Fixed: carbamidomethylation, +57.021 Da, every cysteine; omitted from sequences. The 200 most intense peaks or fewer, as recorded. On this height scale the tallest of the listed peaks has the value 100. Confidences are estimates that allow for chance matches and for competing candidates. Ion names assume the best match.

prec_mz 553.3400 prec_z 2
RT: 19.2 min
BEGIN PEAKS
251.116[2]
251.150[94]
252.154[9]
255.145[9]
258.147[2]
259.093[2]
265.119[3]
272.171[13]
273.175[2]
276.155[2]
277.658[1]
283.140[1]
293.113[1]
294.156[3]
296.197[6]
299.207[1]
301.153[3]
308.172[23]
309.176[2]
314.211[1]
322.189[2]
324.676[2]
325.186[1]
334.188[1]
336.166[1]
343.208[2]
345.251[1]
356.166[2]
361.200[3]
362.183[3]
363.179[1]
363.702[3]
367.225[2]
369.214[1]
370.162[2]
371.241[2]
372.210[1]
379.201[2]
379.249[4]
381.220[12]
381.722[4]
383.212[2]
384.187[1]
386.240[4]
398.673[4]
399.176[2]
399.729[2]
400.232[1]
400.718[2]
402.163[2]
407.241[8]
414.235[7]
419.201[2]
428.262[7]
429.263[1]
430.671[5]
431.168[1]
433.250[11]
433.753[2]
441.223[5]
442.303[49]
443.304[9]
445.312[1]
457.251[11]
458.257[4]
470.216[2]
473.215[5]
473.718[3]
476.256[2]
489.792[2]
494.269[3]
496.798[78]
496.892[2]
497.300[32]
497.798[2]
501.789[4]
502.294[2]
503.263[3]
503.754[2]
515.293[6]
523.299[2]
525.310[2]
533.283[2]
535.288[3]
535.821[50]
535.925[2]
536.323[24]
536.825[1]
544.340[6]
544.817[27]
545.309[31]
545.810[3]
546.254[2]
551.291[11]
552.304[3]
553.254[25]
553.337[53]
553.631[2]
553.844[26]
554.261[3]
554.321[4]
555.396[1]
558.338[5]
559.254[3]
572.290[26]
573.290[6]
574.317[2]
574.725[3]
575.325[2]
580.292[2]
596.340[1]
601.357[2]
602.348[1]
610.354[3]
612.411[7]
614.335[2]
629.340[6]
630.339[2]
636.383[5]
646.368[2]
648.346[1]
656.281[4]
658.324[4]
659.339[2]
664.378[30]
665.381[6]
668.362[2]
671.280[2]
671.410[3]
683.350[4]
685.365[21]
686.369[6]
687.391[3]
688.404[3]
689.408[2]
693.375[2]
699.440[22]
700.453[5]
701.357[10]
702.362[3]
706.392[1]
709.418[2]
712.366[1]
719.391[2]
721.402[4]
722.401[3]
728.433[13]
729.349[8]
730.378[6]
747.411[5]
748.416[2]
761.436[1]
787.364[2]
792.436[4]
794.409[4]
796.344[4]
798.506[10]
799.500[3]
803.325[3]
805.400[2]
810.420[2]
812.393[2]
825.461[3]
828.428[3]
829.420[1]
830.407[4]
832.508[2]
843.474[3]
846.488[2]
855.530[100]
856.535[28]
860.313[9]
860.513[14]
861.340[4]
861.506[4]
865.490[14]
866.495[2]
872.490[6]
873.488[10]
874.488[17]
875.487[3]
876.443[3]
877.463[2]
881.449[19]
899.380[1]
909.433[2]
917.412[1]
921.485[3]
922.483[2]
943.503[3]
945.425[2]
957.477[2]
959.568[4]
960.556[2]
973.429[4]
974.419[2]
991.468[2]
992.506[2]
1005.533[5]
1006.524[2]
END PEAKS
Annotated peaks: 855.530 -> y9, 251.150 -> b2, 496.798 -> y10 2+, 553.337 -> p 2+, 442.303 -> y4, 497.300 -> y10 2+ isotope, 664.378 -> b7, 856.535 -> y9 isotope, 308.172 -> b3, 699.440 -> y7, 381.220 -> b8 2+, 551.291 -> b6, 798.506 -> y8, 443.304 -> y4 isotope, 252.154 -> b2 isotope, 407.241 -> b4, 612.411 -> y6, 296.197 -> internal PVV, 544.340 -> p-H2O 2+, 665.381 -> b7 isotope, 636.383 -> a7, 959.568 -> b10, 381.722 -> b8 2+ isotope, 494.269 -> b5, 294.156 -> internal HGV, 301.153 -> internal GVSG, 258.147 -> internal SGI, 497.798 -> y10 2+ 2nd isotope, 523.299 -> a6, 309.176 -> b3 isotope, 533.283 -> b6-H2O, 646.368 -> b7-H2O, 372.210 -> b8-H2O 2+, 345.251 -> y3, 761.436 -> b8
Assignment: LHGVSGIPVVK
Reliability: 50%
Other contenders: IHGVSGIPVVK (50%)
These differ only by I and L, which have the same mass.
Neutral mass: 1104.665 Da

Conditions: Source species: Myxococcus xanthus DK 1622. The sample was digested using trypsin. Mass spectrometer: Orbitrap Exploris 480. Fragmentation method: HCD.